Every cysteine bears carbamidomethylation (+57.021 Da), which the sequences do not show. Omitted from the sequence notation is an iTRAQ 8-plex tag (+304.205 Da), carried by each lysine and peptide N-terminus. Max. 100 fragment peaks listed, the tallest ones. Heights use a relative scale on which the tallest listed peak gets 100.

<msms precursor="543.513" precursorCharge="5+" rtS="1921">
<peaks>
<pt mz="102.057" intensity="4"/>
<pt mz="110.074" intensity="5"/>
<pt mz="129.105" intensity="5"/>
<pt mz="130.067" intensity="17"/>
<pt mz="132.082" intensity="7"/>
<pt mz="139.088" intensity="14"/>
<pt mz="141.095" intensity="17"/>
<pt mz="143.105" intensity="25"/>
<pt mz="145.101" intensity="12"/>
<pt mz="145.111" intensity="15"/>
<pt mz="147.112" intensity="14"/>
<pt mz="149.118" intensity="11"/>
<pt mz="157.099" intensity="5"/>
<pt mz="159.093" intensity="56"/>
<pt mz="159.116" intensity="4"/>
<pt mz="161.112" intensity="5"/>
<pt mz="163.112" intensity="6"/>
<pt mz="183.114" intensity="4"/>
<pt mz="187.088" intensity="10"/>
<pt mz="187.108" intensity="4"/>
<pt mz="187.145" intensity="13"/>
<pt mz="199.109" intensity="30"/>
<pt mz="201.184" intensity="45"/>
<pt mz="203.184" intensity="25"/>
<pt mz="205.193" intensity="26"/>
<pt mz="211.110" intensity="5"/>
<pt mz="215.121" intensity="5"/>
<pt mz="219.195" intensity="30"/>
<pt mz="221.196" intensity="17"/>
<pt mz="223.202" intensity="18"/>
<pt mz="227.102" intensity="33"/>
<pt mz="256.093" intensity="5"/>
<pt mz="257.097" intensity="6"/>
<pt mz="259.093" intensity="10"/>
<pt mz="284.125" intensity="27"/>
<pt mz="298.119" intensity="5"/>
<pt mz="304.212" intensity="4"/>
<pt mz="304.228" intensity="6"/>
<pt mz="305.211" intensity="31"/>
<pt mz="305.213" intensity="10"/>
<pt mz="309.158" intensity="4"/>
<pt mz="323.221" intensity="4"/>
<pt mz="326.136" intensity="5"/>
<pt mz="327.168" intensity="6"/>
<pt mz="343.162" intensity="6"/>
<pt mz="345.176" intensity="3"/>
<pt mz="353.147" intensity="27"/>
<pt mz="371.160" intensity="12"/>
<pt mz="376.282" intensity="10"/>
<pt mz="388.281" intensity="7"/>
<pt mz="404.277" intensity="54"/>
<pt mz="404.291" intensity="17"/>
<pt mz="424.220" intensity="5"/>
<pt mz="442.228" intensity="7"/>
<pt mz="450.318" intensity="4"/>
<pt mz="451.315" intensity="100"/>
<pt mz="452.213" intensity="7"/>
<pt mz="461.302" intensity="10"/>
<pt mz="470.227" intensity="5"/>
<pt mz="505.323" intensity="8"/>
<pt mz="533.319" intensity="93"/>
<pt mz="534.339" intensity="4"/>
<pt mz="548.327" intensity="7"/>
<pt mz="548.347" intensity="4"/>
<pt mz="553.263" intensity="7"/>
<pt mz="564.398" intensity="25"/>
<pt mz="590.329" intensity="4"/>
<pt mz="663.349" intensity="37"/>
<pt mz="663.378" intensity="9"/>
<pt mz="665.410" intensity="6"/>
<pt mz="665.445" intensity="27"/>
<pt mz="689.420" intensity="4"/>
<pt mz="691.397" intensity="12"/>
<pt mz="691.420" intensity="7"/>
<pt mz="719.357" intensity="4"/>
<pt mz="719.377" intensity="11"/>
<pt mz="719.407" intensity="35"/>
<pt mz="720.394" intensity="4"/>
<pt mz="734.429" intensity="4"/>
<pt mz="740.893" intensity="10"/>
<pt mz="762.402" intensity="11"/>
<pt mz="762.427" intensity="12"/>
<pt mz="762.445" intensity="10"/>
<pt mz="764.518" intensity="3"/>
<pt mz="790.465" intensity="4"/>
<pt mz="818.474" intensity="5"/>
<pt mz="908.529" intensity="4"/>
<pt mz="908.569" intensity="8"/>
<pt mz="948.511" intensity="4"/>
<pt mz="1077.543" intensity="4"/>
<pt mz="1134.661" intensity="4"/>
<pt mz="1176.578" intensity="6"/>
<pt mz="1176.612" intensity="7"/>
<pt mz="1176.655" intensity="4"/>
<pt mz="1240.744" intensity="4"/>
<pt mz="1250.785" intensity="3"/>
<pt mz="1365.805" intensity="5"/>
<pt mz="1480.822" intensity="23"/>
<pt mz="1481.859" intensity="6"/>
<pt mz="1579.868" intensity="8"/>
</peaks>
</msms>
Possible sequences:
- VEWVKDDVPEGSVTLK	99%
Mods: only the fixed ones | Elemental formula: C102[13C]21H201N28[15N]3O36 | Explained intensity: 42% | Bonds covered: 13 of 15 | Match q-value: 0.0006 | Taxon: Felis catus | Neutral mass: 2712.529 Da
Peak identities:
451.315: y1
533.319: b2
159.093: imm(W)
404.277: b1
719.407: b3
305.211: intact tag
665.445: y3
284.125: internal-PEG
564.398: y2
1480.822: b7
691.397: a3
762.427: internal-VKDD
376.282: a1
505.323: a2
1579.868: b8
908.569: y6
818.474: b4
470.227: internal-PEGSV
1365.805: b6
790.465: b8++
1134.661: y8
764.518: y4
345.176: internal-GSVT
1250.785: b5

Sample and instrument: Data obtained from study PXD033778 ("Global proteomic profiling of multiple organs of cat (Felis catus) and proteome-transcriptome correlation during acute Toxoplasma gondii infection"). Organism: Felis catus. Sample details: time: 7 days post-infection. Digest: trypsin. The instrument used was TripleTOF 5600.